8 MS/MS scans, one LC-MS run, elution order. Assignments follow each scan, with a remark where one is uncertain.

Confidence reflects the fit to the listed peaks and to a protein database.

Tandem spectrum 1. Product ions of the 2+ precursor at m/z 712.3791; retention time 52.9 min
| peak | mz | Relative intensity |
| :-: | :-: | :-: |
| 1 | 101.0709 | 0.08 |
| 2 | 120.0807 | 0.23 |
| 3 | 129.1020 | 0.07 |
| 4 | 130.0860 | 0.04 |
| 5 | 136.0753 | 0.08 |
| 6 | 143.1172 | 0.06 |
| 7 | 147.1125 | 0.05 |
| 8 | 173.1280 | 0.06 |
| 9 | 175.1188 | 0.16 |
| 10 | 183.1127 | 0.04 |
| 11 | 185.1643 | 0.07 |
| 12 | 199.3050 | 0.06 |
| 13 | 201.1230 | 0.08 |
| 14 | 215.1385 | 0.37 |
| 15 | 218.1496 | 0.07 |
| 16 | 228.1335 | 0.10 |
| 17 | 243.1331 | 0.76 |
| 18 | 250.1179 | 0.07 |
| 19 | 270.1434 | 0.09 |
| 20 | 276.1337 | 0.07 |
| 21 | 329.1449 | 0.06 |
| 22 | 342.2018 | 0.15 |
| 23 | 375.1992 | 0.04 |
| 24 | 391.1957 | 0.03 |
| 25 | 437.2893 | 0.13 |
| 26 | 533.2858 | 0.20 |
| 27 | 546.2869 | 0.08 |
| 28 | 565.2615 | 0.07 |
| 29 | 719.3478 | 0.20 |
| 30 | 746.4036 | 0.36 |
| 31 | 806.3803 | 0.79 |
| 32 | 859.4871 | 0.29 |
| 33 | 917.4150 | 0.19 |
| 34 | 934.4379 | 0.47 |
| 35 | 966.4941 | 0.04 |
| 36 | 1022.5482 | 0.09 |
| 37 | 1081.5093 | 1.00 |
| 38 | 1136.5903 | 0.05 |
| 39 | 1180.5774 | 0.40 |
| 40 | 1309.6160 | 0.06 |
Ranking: {"SSLNYISINDVAK": "very likely"}
PTMs: none
Backbone bonds with an ion: 7 of 12
Order not fixed by the main ion series: S1-L3, S7-I8, N9-V11
Identified fragments: 129.1020 [y1-H2O+]; 130.0860 [y1-NH3+]; 136.0753 [imm. Y]; 147.1125 [y1+]; 201.1230 [y2-NH3+]; 218.1496 [y2+]; 270.1434 [b3-H2O+]; 546.2869 [y5+]; 565.2615 [b5+]; 746.4036 [y7+]; 859.4871 [y8+]; 1022.5482 [y9+]; 1136.5903 [y10+]

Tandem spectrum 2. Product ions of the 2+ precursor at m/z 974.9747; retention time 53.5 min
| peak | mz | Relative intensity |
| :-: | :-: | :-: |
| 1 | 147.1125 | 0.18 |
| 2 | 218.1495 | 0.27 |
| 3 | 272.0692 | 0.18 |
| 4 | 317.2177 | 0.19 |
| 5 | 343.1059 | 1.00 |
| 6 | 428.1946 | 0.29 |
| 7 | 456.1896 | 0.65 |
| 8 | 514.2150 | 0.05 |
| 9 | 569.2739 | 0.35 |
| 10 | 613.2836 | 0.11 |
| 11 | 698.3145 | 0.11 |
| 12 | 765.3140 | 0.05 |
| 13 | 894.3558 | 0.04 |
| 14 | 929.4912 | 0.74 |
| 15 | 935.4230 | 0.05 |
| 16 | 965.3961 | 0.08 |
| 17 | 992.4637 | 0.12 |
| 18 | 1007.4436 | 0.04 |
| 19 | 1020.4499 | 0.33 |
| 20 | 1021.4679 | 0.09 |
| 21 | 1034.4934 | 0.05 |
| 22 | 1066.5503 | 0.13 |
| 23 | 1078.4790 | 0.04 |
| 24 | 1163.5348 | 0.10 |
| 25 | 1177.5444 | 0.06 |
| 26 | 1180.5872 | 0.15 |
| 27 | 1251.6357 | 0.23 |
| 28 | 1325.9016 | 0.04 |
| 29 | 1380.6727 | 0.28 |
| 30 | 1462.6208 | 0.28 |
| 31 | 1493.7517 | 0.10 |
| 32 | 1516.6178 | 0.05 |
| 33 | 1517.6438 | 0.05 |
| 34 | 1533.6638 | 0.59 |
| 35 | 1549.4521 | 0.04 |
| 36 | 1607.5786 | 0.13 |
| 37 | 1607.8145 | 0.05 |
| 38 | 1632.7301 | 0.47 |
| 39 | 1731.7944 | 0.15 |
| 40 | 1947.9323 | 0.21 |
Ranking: {"C(cam)Q(-nh3)ALLEANHPESEAVVAK": "likely"}
Identified fragments: 147.1125 [y1+]; 218.1495 [y2+]; 272.0692 [b2+]; 317.2177 [y3+]; 343.1059 [b3+]; 428.1946 [a4+]; 456.1896 [b4+]; 514.2150 [int(PESEA)]; 569.2739 [b5+]; 613.2836 [int(PESEAV)]; 698.3145 [b6+]; 929.4912 [y9+]; 992.4637 [a9+]; 1020.4499 [b9+]; 1066.5503 [y10+]; 1180.5872 [y11+]; 1251.6357 [y12+]; 1380.6727 [y13+]; 1462.6208 [b13+]; 1493.7517 [y14+]; 1533.6638 [b14+]; 1632.7301 [b15+]; 1731.7944 [b16+]

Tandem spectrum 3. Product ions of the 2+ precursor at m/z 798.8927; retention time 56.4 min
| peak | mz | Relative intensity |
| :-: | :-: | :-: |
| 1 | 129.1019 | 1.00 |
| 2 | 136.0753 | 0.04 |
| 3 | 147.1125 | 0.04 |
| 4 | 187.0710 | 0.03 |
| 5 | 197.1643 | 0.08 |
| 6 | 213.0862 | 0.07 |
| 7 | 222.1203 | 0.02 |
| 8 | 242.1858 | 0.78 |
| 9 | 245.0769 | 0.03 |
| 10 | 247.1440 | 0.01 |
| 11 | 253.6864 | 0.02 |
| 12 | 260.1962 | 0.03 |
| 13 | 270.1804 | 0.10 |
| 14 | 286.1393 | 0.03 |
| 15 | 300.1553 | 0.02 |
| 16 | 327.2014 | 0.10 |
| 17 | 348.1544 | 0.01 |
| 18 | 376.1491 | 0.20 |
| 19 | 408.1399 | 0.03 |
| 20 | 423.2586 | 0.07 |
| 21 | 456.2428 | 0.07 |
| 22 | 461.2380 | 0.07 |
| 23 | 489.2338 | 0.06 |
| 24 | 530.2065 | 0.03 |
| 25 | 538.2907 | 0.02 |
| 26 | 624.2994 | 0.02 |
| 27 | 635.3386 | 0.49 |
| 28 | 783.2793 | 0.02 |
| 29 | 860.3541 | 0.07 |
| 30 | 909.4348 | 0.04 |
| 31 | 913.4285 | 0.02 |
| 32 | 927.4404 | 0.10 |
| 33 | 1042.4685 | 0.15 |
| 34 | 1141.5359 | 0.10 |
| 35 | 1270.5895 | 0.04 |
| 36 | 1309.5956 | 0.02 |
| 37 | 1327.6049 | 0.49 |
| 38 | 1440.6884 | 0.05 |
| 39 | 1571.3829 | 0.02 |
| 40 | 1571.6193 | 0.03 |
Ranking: {"(cam)-VIGEVDEYPDYIK": "very likely"}
PTMs: carbamidomethylation on the N-terminus
Backbone bonds with an ion: 11 of 12
Order not fixed by the main ion series: E7-Y8
Identified fragments: 129.1019 [a1+]; 136.0753 [imm. Y]; 147.1125 [y1+]; 187.0710 [int(GE)]; 213.0862 [int(PD)]; 242.1858 [a2+]; 245.0769 [int(DE)]; 260.1962 [y2+]; 270.1804 [b2+]; 286.1393 [int(GEV)]; 300.1553 [int(IGE)]; 327.2014 [b3+]; 376.1491 [int(YPD)]; 408.1399 [int(DEY)]; 423.2586 [y3+]; 456.2428 [b4+]; 489.2338 [int(PDYI)]; 538.2907 [y4+]; 635.3386 [y5+]; 909.4348 [y7-H2O+]; 927.4404 [y7+]; 1042.4685 [y8+]; 1141.5359 [y9+]; 1270.5895 [y10+]; 1309.5956 [y11-H2O+]; 1327.6049 [y11+]; 1440.6884 [y12+]

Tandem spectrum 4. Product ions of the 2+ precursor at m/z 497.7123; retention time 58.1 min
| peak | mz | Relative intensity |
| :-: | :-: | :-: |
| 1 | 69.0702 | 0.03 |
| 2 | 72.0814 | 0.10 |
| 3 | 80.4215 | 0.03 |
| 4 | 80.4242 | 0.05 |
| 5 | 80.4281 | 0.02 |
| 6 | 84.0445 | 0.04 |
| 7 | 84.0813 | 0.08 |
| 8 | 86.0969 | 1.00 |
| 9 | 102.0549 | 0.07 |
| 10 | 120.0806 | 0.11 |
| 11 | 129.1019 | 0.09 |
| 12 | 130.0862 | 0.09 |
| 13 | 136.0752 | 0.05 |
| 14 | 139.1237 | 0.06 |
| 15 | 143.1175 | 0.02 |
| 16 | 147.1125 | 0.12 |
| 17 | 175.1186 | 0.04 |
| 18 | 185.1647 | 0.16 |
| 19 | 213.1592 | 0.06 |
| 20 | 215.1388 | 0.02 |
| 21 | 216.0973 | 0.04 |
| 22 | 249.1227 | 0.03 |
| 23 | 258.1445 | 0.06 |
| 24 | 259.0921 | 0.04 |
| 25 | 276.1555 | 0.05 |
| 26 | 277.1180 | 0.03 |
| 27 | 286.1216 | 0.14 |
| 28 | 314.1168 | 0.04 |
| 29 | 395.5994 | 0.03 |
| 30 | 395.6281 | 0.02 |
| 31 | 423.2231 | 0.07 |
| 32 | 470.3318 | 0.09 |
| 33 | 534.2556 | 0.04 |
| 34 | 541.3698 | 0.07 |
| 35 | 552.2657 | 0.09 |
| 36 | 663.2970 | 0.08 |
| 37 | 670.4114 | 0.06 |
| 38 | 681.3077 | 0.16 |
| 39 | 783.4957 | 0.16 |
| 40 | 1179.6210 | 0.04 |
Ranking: {"C(pyrocam)GIEEFEK": "likely"}
Identified fragments: 84.0445 [imm. E-H2O]; 84.0813 [imm. K-NH3]; 86.0969 [imm. L/I]; 102.0549 [imm. E]; 120.0806 [imm. F]; 129.1019 [y1-H2O+]; 130.0862 [y1-NH3+]; 147.1125 [y1+]; 249.1227 [int(EF-CO)]; 258.1445 [y2-H2O+]; 259.0921 [int(EE)]; 276.1555 [y2+]; 277.1180 [int(EF)]; 286.1216 [a3+]; 314.1168 [b3+]; 423.2231 [y3+]; 534.2556 [y4-H2O+]; 552.2657 [y4+]; 663.2970 [y5-H2O+]; 681.3077 [y5+]

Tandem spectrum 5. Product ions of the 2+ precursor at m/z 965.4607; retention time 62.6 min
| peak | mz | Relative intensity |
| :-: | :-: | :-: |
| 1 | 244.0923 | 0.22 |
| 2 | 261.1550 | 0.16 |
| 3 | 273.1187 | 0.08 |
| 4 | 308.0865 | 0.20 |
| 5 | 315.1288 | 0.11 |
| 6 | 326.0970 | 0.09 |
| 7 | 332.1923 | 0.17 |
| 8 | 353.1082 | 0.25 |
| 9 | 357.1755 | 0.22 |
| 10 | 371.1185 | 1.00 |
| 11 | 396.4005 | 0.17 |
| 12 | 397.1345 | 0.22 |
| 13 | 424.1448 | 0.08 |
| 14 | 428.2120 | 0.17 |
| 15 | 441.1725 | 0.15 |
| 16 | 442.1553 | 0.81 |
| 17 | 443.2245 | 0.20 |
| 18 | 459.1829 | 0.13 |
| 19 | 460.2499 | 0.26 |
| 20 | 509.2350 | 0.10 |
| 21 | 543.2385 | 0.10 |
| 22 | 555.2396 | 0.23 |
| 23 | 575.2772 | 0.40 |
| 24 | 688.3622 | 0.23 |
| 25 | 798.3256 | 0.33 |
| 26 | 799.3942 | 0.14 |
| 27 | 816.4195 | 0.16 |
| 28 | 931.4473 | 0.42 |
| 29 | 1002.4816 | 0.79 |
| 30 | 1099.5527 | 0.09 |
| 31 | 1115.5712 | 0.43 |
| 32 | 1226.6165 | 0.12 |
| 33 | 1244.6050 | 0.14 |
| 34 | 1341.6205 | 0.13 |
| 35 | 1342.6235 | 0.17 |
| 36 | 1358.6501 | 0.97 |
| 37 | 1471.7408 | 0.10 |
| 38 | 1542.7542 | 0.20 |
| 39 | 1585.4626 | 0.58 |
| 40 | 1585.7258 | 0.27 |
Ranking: no reliable match

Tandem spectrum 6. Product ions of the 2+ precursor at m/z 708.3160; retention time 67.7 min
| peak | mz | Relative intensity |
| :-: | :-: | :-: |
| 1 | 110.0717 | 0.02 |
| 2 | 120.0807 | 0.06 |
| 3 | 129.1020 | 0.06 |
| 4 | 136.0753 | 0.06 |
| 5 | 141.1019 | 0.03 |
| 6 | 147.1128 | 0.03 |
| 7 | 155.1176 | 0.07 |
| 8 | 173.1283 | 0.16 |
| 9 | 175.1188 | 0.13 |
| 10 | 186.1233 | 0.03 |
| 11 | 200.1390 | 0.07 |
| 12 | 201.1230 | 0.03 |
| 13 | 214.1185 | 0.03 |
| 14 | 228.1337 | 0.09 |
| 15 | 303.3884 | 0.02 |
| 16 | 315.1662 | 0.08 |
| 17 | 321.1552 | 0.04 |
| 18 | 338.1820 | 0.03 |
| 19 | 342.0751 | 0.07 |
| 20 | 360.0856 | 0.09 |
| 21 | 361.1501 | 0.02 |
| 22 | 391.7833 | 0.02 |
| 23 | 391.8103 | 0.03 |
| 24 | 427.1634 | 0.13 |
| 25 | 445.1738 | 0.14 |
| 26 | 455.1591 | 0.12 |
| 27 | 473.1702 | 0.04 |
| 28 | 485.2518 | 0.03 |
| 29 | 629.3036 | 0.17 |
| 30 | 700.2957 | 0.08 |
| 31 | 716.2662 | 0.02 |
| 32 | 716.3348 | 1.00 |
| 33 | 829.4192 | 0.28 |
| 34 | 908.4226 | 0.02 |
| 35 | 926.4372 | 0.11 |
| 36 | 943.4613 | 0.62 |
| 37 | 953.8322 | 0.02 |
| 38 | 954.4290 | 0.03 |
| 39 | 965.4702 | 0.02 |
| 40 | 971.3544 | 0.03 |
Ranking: {"C(pyrocam)ESINISGSFYR": "likely"}
Identified fragments: 120.0807 [imm. F]; 136.0753 [imm. Y]; 173.1283 [int(SI-CO)]; 175.1188 [y1+]; 200.1390 [int(IN-CO)]; 201.1230 [int(SI)]; 228.1337 [int(IN)]; 315.1662 [int(SIN)]; 321.1552 [y2-NH3+]; 338.1820 [y2+]; 342.0751 [b3-H2O+]; 360.0856 [b3+]; 445.1738 [a4+]; 455.1591 [b4-H2O+]; 473.1702 [b4+]; 485.2518 [y3+]; 629.3036 [y5+]; 700.2957 [b6+]; 716.3348 [y6+]; 829.4192 [y7+]; 926.4372 [y8-NH3+]; 943.4613 [y8+]

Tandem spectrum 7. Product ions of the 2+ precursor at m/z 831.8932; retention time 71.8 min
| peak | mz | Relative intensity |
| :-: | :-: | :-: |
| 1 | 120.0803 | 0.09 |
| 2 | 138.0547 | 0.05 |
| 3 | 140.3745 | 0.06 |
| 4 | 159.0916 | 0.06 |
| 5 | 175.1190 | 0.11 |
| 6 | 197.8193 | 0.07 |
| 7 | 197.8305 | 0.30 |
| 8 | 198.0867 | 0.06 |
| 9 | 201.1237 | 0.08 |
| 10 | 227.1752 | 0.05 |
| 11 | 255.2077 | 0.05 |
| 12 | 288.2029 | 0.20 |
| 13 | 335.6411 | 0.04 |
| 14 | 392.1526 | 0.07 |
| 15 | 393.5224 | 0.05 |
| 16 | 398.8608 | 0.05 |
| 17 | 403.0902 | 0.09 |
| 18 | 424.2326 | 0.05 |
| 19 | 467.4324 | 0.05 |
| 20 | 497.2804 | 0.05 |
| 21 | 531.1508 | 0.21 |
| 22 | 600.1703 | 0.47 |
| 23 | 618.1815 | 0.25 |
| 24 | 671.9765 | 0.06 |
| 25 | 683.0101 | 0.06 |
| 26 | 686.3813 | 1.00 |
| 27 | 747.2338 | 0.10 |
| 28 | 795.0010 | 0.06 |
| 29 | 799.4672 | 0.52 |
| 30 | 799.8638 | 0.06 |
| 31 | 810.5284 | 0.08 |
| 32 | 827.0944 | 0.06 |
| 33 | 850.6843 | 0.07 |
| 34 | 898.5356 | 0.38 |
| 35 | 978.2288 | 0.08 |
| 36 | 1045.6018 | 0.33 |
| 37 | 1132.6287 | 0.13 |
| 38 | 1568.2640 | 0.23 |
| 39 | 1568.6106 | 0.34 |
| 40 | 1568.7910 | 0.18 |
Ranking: {"C(pyrocam)SGDQSFVIPTAEIR": "likely"}
Identified fragments: 120.0803 [imm. F]; 175.1190 [y1+]; 288.2029 [y2+]; 403.0902 [b4+]; 531.1508 [b5+]; 600.1703 [b6-H2O+]; 618.1815 [b6+]; 686.3813 [y6+]; 747.2338 [b7-H2O+]; 799.4672 [y7+]; 898.5356 [y8+]; 1045.6018 [y9+]; 1132.6287 [y10+]

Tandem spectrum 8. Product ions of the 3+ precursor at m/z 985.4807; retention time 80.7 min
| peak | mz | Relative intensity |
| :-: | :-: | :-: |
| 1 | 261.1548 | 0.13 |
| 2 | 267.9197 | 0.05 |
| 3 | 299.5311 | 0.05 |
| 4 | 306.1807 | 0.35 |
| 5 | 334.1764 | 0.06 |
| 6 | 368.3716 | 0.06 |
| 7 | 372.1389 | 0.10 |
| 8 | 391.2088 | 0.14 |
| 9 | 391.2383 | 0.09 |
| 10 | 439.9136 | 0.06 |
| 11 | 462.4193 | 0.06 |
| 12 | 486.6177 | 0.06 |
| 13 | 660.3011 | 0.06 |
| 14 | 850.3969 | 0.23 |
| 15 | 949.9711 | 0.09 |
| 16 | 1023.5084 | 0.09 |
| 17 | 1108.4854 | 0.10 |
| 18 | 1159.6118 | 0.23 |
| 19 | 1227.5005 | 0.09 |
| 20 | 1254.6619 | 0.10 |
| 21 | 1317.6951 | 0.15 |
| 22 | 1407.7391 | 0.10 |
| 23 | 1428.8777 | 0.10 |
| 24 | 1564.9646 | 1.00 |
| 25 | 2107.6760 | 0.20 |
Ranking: {"(cam)-YLESSNVEELSSELGTPNDVFNVINK": "long shot"}
Identified fragments: 261.1548 [y2+]; 306.1807 [a2+]; 334.1764 [b2+]; 850.3969 [b7+]; 1108.4854 [b9+]; 1159.6118 [y10+]; 1317.6951 [y12+]

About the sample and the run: The specimen is from Schistosoma mansoni. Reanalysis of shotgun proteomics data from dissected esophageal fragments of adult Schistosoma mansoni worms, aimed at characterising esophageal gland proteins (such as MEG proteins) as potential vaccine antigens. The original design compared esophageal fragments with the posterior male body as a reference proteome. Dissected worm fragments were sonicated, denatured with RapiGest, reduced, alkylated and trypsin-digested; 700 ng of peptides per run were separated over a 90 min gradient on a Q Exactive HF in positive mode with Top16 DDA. Sample details: material: esophageal fragment of adult worm; time: adult, 45 days after mouse infection. The enzyme used for digestion was trypsin. Instrument for these spectra: Q Exactive HF.